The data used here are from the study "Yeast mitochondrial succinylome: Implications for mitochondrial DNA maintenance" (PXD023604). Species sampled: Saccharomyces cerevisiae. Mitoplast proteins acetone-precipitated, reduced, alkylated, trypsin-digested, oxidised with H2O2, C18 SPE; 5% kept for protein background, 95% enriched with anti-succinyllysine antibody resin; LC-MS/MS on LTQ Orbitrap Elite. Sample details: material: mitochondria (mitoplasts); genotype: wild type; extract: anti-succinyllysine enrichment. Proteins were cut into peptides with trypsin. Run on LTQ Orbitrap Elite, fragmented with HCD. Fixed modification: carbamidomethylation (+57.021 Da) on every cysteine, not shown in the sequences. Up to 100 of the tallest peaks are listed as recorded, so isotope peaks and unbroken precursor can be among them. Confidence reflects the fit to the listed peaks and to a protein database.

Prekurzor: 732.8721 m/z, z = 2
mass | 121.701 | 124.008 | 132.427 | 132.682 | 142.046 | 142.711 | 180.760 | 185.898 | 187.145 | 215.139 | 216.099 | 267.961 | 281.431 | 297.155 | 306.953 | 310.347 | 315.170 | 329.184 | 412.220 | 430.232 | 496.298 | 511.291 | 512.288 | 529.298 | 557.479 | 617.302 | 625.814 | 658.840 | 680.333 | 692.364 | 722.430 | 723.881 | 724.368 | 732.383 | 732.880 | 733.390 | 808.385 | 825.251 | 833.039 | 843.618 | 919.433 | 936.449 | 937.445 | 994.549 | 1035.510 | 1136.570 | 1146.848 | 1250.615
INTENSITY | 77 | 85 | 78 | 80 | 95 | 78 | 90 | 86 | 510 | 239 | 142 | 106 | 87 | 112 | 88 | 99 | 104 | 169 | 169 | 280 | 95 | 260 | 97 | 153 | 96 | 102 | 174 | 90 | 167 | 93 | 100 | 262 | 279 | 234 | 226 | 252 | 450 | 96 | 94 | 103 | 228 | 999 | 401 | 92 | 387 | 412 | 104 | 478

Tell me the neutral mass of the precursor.
It is 1463.730 Da, since (m/z − 1.00728) × 2 gives that value.

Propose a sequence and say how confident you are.
TLNTVQQDGIM(+15.99)TK
Conf.: 0.99
Not ruled out: none close

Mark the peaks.
187.145 → a2
215.139 → b2
216.099 → internal NT
297.155 → internal NTV-H2O
315.170 → internal NTV
329.184 → b3
412.220 → b4-H2O
430.232 → b4
511.291 → b5-H2O
529.298 → b5
617.302 → y11-NH3²⁺
625.814 → y11²⁺
680.333 → y6
723.881 → precursor-H2O²⁺
724.368 → precursor-NH3²⁺
732.880 → precursor²⁺
808.385 → y7
919.433 → y8-NH3
936.449 → y8
937.445 → y8 iso1
1035.510 → y9
1136.570 → y10
1250.615 → y11

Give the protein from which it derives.
Isocitrate dehydrogenase [NADP], mitochondrial (IDP1, P21954), residues 380 to 392.

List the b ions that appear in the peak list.
b2, b3, b4 and b5.